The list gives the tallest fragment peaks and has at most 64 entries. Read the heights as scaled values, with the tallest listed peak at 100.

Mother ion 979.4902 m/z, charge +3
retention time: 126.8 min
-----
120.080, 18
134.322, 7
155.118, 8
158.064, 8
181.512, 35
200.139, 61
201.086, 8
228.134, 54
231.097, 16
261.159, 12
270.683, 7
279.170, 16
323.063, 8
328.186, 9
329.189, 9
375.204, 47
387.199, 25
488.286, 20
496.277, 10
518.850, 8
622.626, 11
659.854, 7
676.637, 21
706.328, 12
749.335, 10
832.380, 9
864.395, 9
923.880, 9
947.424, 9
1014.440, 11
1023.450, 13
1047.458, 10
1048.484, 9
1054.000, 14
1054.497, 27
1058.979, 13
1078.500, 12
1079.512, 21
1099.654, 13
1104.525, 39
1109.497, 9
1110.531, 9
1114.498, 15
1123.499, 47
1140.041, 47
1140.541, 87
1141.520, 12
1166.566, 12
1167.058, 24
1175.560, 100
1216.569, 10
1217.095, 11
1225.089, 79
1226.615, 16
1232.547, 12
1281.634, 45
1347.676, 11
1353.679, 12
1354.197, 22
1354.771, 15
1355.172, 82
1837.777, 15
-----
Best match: NIFLVAATLRPETMFGQTNC[+57.0215]WVRPD
Assignment confidence: secure
Also possible: none close
Modifications: carbamidomethylation on C20
Elemental formula: C131H202N36O37S2
Calculated monoisotopic mass: 2935.4473 Da
Backbone bonds with an ion: 13 of 24
From protein: Leucine--tRNA ligase, cytoplasmic (LARS1, Q9P2J5)
Residues: 286-310
Precursor neutral mass: 2935.449 Da
Peptide ends: one end was not made by the enzyme
Order taken from the database: N1-I2, L9-R10, P11-F15, G16-Q17, T18-N19, C20-V22, P24-D25
Fragment ions: 231.097: y(2), 387.199: y(3), 832.380: y(6), 1047.458: y(8), 1232.547: y(10), 1837.777: y(15), 1054.000: y(17)^2, 1104.525: y(18)^2, 1140.041: y(19)^2, 1175.560: y(20)^2, 1225.089: y(21)^2, 1281.634: y(22)^2, 1355.172: y(23)^2, 228.134: b(2), 375.204: b(3), 488.286: b(4), 1099.654: b(10), 1353.679: b(23)^2, 1166.566: y(20)-H2O^2, 1167.058: y(20)-NH3^2, 1216.569: y(21)-NH3^2, 1217.095: b(21)-H2O^2, 200.139: a(2), 261.159: internal-IF, 120.080: Imm-F, 1054.497: y(17)^2 iso1, 1140.541: y(19)^2 iso1

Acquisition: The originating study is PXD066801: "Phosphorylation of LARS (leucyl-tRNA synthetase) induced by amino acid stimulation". The sample material stems from Homo sapiens. Sample conditions: strain: HEK293T; material: cells; genotype: overexpression of FLAG-tagged LARS; extract: anti-FLAG affinity purification, in-gel digest of LARS band. Proteolytic enzyme: trypsin. Mass spectrometer used: Orbitrap Eclipse.